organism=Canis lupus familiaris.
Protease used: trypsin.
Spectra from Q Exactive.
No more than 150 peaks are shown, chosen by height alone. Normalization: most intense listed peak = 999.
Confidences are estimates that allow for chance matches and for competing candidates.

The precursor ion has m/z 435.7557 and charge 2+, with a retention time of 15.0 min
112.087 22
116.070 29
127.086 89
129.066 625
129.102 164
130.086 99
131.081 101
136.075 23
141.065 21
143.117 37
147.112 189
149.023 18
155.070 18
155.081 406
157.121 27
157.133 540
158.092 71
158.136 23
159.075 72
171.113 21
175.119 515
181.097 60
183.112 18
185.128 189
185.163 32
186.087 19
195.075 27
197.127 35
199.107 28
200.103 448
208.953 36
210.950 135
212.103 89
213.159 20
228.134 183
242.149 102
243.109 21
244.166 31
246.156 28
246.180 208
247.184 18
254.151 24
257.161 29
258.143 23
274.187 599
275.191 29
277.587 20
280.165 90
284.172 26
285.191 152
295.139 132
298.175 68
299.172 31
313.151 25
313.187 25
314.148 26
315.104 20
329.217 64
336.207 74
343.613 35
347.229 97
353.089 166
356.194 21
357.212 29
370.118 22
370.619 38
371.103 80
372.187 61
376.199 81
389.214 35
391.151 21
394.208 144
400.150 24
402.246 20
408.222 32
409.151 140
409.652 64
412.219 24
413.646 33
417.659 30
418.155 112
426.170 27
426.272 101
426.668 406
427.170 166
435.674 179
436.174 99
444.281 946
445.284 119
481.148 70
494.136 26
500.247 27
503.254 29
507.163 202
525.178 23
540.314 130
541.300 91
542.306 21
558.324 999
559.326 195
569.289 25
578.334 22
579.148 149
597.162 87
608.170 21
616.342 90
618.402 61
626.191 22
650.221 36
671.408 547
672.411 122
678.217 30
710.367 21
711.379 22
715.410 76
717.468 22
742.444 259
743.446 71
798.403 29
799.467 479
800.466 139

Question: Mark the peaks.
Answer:
129.066 → b2
129.102 → y1-H2O
130.086 → y1-NH3
147.112 → y1
157.133 → AI-CO internal
158.136 → AI-CO internal iso1
171.113 → PT-CO internal
181.097 → PT-H2O internal
185.128 → AI internal
199.107 → PT internal
200.103 → b3
212.103 → NP internal
228.134 → IN internal
242.149 → GAI internal
246.180 → y2
247.184 → y2 iso1
280.165 → PTV-H2O internal
285.191 → a4
295.139 → NPT-H2O internal
298.175 → PTV internal
299.172 → AIN internal
313.151 → NPT internal
313.187 → b4
329.217 → y3-H2O
336.207 → y6 2+
347.229 → y3
356.194 → GAIN internal
412.219 → NPTV internal
426.272 → y4-H2O
444.281 → y4
445.284 → y4 iso1
540.314 → y5-H2O
541.300 → y5-NH3
542.306 → y5-NH3 iso1
558.324 → y5
559.326 → y5 iso1
671.408 → y6
672.411 → y6 iso1
742.444 → y7
743.446 → y7 iso1
799.467 → y8
800.466 → y8 iso1

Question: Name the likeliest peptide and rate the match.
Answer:
1. AGAINPTVK (prob. 0.99)

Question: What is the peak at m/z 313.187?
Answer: Peak m/z 313.187 -> b4: the first 4 residues (AGAI), charge 1+.